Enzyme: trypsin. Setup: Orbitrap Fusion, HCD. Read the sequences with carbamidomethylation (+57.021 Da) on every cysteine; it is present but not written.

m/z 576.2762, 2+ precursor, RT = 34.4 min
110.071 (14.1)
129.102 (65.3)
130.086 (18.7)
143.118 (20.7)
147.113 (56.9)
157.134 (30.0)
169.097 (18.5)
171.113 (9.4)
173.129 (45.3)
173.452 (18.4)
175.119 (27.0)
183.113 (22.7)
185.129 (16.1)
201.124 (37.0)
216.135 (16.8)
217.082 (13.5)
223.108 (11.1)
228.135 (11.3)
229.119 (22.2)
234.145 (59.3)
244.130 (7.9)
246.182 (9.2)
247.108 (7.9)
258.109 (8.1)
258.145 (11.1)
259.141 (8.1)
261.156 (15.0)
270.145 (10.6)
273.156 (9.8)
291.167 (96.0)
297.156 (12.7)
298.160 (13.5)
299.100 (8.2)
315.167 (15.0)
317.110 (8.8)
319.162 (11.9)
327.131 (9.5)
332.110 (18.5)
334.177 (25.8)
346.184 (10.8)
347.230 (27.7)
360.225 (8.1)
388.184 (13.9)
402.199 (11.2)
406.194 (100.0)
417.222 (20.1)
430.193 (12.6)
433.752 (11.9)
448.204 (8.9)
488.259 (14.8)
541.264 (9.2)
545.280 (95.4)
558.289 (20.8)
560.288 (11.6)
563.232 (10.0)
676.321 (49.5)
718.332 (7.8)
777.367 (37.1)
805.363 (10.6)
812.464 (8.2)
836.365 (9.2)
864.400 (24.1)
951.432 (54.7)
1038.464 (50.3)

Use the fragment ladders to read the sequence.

For precursor m/z 576.2762 and charge 2+: neutral mass 1150.538 Da.

y series (read from the C-terminus; start 19.018, water plus a proton):
y1 175.119: +156.101 = R
y3 346.184: +171.065 = possibly G + N (order not shown)
y4 417.222: +71.038 = A
y5 488.259: +71.037 = A
y6 545.280: +57.021 = G
y7 676.321: +131.041 = M
y8 777.367: +101.046 = T
y9 864.400: +87.033 = S
y10 951.432: +87.032 = S
y11 1038.464: +87.032 = S
Difference between MH+ and the last y ion: 113.08 = L/I

Putting the steps together: LSSSTMGAA[171.065]R. This is not a full sequence. Read L as L or I.

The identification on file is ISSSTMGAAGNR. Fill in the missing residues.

171.065 Da is GN, whose residues add up to 171.064.
The whole peptide comes to 1150.540 Da, against 1150.538 measured.

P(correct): 0.99
Peak assignments: y1 +R at 175.119, y3 +GN at 346.184, y4 +A at 417.222, y5 +A at 488.259, y6 +G at 545.280, y7 +M at 676.321, y8 +T at 777.367, y9 +S at 864.400, y10 +S at 951.432, y11 +S at 1038.464, b2 +IS at 201.124, b2-H2O at 183.113, b3-H2O at 270.145, a2 at 173.129